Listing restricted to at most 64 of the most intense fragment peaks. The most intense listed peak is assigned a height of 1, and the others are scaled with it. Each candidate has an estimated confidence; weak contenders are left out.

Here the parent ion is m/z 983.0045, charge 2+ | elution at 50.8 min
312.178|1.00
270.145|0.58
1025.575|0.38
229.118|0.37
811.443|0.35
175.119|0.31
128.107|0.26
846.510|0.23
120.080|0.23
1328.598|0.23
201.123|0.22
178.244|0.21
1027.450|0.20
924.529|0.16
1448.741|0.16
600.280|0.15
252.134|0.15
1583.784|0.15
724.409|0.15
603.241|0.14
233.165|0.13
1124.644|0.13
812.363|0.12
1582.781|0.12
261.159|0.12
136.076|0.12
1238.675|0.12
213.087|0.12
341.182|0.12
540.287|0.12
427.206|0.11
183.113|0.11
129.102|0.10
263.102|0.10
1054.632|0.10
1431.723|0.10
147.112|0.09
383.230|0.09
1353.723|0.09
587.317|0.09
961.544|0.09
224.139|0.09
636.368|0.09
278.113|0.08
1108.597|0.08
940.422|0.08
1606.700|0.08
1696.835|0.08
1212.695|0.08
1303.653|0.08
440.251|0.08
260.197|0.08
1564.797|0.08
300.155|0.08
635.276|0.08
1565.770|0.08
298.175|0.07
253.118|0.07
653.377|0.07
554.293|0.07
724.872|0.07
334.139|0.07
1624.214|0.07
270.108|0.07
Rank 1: [Acetyl]-INIDNDNVTLSAIIDHR 80% or anything else 20%
Observed mass: 1963.994 Da
Peaks accounted for: a1 (128.107); y1 (175.119); internal-VT-18 (183.113); internal-VT (201.123); internal-ID (229.118); b2-18 (252.134); b2-17 (253.118); b2 (270.145); y2 (312.178); b3 (383.230); y3 (427.206); y4 (540.287); y5 (653.377); y6 (724.409); y7 (811.443); y8 (924.529); y9 (1025.575); y10 (1124.644); y11 (1238.675); y12 (1353.723); y14-17 (1565.770); y14 (1582.781); y14 isotope (1583.784)

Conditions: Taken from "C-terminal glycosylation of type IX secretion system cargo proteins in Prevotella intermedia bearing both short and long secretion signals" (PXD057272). Source species: Prevotella intermedia ATCC 25611 = DSM 20706. Conditions of this sample: strain: ATCC 25611; medium: brain-heart infusion and tryptic soy broth with hemin, vitamin K and cysteine; time: 24 h growth. Proteins were proteolysed with trypsin. Spectra were acquired on Orbitrap Fusion Lumos.